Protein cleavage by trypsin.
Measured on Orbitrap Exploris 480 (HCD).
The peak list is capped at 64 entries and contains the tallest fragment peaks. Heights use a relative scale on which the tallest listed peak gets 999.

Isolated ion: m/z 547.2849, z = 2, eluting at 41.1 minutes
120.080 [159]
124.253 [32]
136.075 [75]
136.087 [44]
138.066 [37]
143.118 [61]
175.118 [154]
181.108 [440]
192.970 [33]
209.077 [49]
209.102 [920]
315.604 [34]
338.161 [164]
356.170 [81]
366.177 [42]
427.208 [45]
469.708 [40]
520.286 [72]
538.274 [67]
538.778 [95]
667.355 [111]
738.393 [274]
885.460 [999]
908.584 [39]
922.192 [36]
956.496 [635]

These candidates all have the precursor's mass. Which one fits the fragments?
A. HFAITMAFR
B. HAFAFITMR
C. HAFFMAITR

Answer: B

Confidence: 99%
Assigned peaks:
120.080,Imm-F
175.118,y1
181.108,a2
209.102,b2
338.161,b3-H2O
356.170,b3
366.177,internal FAF
427.208,b4
520.286,y4
538.274,prec-H2O(2+)
667.355,y5
738.393,y6
885.460,y7
956.496,y8